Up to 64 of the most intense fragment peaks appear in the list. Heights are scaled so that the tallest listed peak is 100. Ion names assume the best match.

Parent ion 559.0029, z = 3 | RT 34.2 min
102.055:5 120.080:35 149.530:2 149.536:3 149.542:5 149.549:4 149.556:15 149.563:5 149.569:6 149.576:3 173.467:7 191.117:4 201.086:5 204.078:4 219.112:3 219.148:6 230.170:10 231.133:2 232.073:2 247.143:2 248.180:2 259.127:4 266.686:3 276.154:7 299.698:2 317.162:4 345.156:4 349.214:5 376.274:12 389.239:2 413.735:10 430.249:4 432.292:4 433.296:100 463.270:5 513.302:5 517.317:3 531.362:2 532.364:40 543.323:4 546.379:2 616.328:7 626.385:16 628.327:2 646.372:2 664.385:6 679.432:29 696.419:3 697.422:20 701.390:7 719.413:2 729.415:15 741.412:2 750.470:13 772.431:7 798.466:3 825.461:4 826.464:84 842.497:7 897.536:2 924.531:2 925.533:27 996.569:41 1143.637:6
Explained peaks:
  376.274 y1+
  433.296 y2+
  532.364 y3+
  266.686 y3++
  679.432 y4+
  750.470 y5+
  513.302 b2+
  626.385 b3+
  697.422 b4+
  826.464 b5+
  925.533 b6+
  996.569 b7+
  1143.637 b8+
  798.466 a5+
  897.536 a6+
  191.117 int AF-CO
  201.086 int AE
  219.112 int AF
  219.148 int FV-CO
  247.143 int FV
  102.055 imm. E
  120.080 imm. F
  230.170 whole tag
Assignment: (tmt)-PWLAEVAFVGK(tmt) (99%)
Modified residues: a TMT 6/10/11-plex tag on the N-terminus and a TMT 6/10/11-plex tag on K11 | Monoisotopic mass: 1673.9911 Da | Error: -2.5 ppm | Backbone bonds with an ion: 9 of 10 | Source protein: Sulfite reductase [NADPH] subunit beta (CTHT_0039450, G0S4A2) | Measured neutral mass: 1673.987 Da | Order not shown by the fragments: P1-W2

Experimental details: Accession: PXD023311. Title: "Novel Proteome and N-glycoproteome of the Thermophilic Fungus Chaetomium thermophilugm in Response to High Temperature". The sample is from Thermochaetoides thermophila. Recorded for this sample: strain: CGMCC 3.17990; material: mycelium; medium: CCM medium; time: 3 days growth; temperature: 30, 50 and 55 °C mixed in one TMT set; fraction: 6. The protease used was trypsin. Spectra were recorded on Q Exactive Plus using HCD fragmentation.